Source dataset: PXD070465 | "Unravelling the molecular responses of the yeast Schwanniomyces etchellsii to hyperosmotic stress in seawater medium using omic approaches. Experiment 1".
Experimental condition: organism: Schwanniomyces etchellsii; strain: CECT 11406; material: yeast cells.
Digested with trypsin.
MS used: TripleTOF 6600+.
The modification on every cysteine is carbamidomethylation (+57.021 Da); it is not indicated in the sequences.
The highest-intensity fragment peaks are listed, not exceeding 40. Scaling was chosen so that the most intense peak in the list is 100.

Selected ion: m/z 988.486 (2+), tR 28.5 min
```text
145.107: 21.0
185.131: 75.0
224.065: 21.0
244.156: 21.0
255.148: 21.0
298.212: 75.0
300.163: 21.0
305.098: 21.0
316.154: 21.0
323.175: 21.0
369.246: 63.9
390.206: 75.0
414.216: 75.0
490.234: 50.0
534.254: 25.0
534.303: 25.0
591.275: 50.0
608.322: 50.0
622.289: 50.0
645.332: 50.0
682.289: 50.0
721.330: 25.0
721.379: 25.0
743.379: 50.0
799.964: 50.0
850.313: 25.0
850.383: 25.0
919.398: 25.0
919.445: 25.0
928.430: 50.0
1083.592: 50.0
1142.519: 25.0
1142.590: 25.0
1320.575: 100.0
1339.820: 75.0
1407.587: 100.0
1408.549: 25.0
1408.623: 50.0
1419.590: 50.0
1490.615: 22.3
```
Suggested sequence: ALIAVTSYNDVFYEDGAK
Reliability: fairly high, 90%
Molecular formula: C90H134N20O30 | Calculated mass: 1974.9575 Da | Explained intensity: 29% | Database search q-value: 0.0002 | Order not fixed by the main ion series: A1-L2, V5-T6, Y8-D10, V11-K18
Fragment assignments: 928.430 is y8, 1320.575 is y11, 1407.587 is y12, 185.131 is b2, 298.212 is b3, 369.246 is b4, 1490.615 is y13-H2O